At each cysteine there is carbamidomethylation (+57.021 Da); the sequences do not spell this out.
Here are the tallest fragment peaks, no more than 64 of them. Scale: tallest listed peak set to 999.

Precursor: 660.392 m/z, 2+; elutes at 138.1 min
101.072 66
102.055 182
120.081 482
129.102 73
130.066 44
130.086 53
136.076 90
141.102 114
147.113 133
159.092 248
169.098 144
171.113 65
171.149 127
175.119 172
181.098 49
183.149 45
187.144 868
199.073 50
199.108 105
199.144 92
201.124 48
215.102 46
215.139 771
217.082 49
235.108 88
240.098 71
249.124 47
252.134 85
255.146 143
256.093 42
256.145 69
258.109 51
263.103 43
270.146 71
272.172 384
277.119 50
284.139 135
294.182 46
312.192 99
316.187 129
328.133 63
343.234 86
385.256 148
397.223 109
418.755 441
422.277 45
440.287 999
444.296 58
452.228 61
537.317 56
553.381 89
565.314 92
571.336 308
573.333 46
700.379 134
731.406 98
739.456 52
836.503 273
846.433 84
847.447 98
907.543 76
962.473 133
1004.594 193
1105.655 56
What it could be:
- TLTPAPWLPPVK | secure
PTMs: none
Calculated mass: 1318.7649 Da
Share of listed intensity explained: 60%
Cleavages seen: 8 of 11
Protein: Large ribosomal subunit protein uL3m (mrps-18C, P49404)
Protein's organism: Caenorhabditis elegans
Precursor neutral mass: 1318.769 Da
Order not shown by the fragments: T1-L2, W7-L8, P10-V11
Peak assignments:
mz,ion
129.10,y1-H2O
130.09,y1-NH3
141.10,int(PA-CO)
147.11,y1
159.09,imm(W)
169.10,int(PA)
171.11,int(TP-CO)
181.10,int(TP-H2O)
187.14,a2
199.11,int(TP)
215.14,b2
252.13,int(TPA-H2O)
256.15,int(PW-CO)
270.15,int(TPA)
284.14,int(PW)
294.18,int(PPV)
312.19,int(LTP)
316.19,b3
343.23,y3
397.22,int(PWL)
418.76,y7^2+
422.28,y4-H2O
440.29,y4
452.23,int(PAPW)
565.31,int(PAPWL)
739.46,y6
836.50,y7
907.54,y8
1004.59,y9
Probable co-eluting peptide: VVEQGTSSEVDFEWIPR/3 at m/z 659.99, with y1 175.12, b2 199.14, y2 272.17, y3 385.26, y4 571.34, y5 700.38, y6 847.45, y7 962.47

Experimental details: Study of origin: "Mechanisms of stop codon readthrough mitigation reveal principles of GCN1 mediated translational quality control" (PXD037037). The study covers Caenorhabditis elegans and Homo sapiens. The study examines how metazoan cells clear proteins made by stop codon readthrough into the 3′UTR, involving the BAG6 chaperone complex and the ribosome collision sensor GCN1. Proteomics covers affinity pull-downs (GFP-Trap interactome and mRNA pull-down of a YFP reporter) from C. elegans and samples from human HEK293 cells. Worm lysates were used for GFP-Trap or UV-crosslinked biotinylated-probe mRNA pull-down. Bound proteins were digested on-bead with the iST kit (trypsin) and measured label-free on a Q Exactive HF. Digestion of the proteins employed trypsin. Fragment spectra were generated by HCD and measured on Q Exactive HF.